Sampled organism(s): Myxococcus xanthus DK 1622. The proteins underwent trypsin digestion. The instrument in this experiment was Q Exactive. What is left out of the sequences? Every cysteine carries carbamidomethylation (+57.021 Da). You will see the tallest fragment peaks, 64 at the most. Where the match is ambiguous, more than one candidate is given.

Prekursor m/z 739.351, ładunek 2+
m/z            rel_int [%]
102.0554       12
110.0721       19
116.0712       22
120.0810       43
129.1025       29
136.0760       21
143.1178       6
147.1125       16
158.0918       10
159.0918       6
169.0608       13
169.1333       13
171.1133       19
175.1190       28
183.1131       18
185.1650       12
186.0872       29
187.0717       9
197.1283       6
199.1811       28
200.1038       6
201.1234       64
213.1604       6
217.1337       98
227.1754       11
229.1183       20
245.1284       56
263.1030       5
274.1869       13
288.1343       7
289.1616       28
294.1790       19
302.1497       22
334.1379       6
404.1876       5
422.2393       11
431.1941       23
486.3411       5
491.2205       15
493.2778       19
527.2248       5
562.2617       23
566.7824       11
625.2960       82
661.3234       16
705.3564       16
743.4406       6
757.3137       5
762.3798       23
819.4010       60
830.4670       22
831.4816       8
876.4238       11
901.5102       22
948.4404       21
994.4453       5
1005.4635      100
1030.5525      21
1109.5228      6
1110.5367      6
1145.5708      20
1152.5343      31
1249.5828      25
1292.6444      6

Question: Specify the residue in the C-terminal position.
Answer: Lysine (K)

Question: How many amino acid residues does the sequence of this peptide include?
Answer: Residues: 14.

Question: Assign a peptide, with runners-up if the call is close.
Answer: EVPFGEGGPDAQFK
How sure: very high, 99%

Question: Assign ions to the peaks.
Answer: y1 147.11, y2 294.18, y3 422.24, y4 493.28, y6 705.36, y7 762.38, y8 819.40, y9 948.44, y10 1005.46, y11 1152.53, y12 1249.58, y12++ 625.30, b2 229.12, y1-H2O 129.10, a1 102.06, a2 201.12, internal GE-H2O 169.06, internal VP-CO 169.13, internal GE 187.07, internal VP 197.13, internal AQ 200.10, internal PF-CO 217.13, internal PF 245.13, internal PFG 302.15, internal FGE 334.14, internal PFGE 431.19, F immonium 120.08

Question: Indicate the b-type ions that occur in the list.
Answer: b2.

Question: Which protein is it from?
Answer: Patatin-like phospholipase family protein (MXAN_3780, Q1D5W1), residues 299 to 312.